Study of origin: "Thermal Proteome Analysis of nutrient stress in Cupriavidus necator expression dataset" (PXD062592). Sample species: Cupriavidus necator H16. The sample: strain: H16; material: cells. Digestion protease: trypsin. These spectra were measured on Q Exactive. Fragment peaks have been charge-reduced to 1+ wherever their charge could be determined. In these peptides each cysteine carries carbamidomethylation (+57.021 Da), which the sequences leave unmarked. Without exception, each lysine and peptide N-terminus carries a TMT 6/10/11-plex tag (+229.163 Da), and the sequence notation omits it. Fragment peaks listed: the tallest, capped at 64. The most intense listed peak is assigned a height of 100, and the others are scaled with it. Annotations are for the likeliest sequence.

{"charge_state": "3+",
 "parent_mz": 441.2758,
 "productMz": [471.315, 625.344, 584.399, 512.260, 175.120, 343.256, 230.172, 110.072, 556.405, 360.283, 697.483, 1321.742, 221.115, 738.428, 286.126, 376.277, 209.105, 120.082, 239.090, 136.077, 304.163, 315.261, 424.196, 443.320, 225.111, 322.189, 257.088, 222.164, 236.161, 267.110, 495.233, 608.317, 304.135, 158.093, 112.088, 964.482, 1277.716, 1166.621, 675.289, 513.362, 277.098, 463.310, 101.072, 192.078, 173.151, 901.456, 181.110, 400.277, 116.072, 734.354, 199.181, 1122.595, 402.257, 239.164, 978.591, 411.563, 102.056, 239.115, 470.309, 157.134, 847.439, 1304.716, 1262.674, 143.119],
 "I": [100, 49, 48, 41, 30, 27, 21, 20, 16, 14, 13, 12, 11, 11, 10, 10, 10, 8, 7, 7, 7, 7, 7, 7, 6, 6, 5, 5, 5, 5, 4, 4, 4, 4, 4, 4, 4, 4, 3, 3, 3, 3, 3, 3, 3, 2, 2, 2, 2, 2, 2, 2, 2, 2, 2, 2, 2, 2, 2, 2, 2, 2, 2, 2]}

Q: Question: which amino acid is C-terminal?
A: Arginine (R)

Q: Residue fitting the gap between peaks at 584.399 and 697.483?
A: Gap of 113.084 observed, consistent with residue mass 113.084 for leucine or isoleucine (L/I).

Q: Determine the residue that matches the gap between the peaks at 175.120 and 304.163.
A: Observed 129.043, residue mass 129.043, matched to glutamate (E).

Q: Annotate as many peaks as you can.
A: y1 +R = 175.120, y2 +E = 304.163, y3^2 +H = 221.115, y4 +A = 512.260, y5 +L = 625.344, y6 +I = 738.428, b1 +L = 343.256, b2 +Q = 471.315, b3 +I = 584.399, b4 +I = 697.483, y1-17 = 158.093, y3-17 = 424.196, y4-17 = 495.233, y5-17 = 608.317, a1 = 315.261, a2 = 443.320, a3 = 556.405, int. AH-28 = 181.110, int. AH = 209.105, int. HE-28 = 239.115, int. HE = 267.110, int. LAH = 322.189, immonium Q = 101.072, immonium E = 102.056, immonium H = 110.072, immonium R-17 = 112.088, cleaved tag = 230.172

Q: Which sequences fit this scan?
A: LQIILAHER - near certain, 99%

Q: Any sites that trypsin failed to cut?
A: It has none.

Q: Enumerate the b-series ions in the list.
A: b1, b2, b3 and b4.

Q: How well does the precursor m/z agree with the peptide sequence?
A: The error is -1.9 ppm, given a calculated m/z of 441.2766.